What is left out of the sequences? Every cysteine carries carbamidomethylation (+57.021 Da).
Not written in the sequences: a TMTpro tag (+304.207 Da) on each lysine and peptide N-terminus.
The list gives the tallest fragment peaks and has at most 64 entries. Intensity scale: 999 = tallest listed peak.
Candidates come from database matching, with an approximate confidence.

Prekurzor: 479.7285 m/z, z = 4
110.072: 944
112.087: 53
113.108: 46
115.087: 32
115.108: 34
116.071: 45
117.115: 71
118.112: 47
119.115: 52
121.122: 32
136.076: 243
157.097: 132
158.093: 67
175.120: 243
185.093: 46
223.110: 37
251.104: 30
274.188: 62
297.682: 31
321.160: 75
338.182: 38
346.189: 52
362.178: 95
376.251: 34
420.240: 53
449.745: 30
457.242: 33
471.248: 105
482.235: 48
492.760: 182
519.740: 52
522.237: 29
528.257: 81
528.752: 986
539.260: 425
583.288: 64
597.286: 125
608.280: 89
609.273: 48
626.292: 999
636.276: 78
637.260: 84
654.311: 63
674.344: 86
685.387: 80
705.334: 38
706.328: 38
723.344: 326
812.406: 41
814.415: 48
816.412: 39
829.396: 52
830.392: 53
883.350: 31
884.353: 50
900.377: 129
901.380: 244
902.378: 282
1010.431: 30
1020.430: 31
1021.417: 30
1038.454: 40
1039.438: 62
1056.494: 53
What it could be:
- DRDYSDHPSGGSYR 0.99
Formula: C74[13C]7H119N23[15N]2O29
Matched intensity: 69%
Backbone bonds with an ion: 9 of 13
Labelled peaks: y1 = 175.120 | y2 = 338.182 | y4 = 482.235 | y5 = 539.260 | y6 = 626.292 | y7 = 723.344 | y7²⁺ = 362.178 | b1 = 420.240 | b3²⁺ = 346.189 | b6 = 1056.494 | b6²⁺ = 528.752 | b7²⁺ = 597.286 | y1-NH3 = 158.093 | y2-NH3 = 321.160 | y5-NH3 = 522.237 | y6-H2O = 608.280 | y6-NH3 = 609.273 | y7-H2O = 705.334 | y7-NH3 = 706.328 | b3-NH3 = 674.344 | b6-H2O²⁺ = 519.740 | int PS-CO = 157.097 | int PS = 185.093 | int YS-CO = 223.110 | int YS = 251.104 | immonium H = 110.072 | immonium R-NH3 = 112.087 | immonium Y = 136.076

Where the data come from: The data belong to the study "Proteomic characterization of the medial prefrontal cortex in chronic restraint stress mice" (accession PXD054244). Species of origin: Mus musculus. Sample conditions: material: medial prefrontal cortex. enzyme=trypsin. Analysis was carried out on Orbitrap Fusion Lumos.